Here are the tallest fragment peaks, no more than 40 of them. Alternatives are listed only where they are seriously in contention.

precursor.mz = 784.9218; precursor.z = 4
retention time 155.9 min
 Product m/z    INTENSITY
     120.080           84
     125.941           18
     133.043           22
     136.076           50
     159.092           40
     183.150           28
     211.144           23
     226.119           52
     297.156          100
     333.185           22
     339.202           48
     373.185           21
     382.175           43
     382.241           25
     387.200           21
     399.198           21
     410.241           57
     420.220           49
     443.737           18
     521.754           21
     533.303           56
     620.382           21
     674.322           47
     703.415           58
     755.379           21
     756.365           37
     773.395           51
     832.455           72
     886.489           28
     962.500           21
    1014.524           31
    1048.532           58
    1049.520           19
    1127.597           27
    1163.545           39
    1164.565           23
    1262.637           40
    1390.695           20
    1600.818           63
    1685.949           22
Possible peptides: {"QAGAAFQVLQLPQALPIQVDSEEGLLSTGR": "high"}
Theoretical neutral mass: 3135.6564 Da
Mass error: +0.5 ppm
Bonds covered: 15 of 29
Source protein: Protocadherin-12 (PCDH12, Q9NPG4)
Species: Homo sapiens
Neutral mass: 3135.658 Da
Stretches of unproven order: Q1-A5, F6-Q7, L11-L15, P16-I17, S21-E22, G24-L25, T28-R30
Peaks accounted for:
internal-PQA 297.16
Imm-F 120.08
y8 832.46
y15 1600.82
y7 703.42
y10 1048.53
internal-LPQA 410.24
y5 533.30
internal-PQ 226.12
b8 773.40
y4 420.22
internal-QLP 339.20
b7 674.32
b5-NH3 382.18
y12 1262.64
y11 1163.55
b8-NH3 756.37
b10 1014.52
b9 886.49
internal-LP-CO 183.15
internal-LP 211.14
y3 333.19
b5 399.20
b8-H2O 755.38
y13 1390.70

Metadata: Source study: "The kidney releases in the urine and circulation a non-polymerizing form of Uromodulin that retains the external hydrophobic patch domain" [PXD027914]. Species sampled: Homo sapiens. Proteolysis: trypsin. Fragmentation | HCD.